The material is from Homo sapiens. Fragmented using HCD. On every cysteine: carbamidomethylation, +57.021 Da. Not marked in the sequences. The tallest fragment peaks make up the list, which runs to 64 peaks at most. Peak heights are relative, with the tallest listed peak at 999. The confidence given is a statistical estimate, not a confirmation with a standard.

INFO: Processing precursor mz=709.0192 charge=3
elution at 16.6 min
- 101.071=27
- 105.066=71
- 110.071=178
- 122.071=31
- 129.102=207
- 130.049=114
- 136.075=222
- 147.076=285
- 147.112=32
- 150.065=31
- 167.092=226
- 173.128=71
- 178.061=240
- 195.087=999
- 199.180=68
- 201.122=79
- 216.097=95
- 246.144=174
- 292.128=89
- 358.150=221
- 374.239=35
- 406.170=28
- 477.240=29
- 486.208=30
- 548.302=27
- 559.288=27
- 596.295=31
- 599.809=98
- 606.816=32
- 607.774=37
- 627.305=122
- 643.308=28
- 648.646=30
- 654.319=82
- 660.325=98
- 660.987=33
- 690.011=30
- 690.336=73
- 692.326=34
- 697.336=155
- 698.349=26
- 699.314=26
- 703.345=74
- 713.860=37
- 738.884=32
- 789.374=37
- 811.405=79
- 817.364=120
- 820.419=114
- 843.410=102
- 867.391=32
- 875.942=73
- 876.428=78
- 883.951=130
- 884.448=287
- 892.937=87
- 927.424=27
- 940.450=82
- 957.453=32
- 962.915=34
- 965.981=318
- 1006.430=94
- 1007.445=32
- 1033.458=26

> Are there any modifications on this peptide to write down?
No, there is none to report.

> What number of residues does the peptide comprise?
Peptide length = 18 residues.

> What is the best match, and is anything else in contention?
GHYQNVVEVREEHSSKVQ (0.99)

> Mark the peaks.
b2+ (195.09) | y16++ (965.98) | y15++ (884.45) | y1+ (147.08) | a2+ (167.09) | imm. Y (136.08) | b3+ (358.15) | imm. H (110.07) | y2+ (246.14) | y14++ (820.42) | y1-NH3+ (130.05) | y10++ (599.81) | int. YQ (292.13) | b16++ (940.45) | precursor-NH3+++ (703.35) | y15-NH3++ (875.94) | b13++ (789.37) | y12++ (713.86) | y3+ (374.24) | b15-H2O++ (867.39) | b4+ (486.21) | y17+++ (690.01) | int. YQN (406.17) | y5+ (548.30) | imm. Q (101.07) | b8+ (927.42) | b6+ (699.31)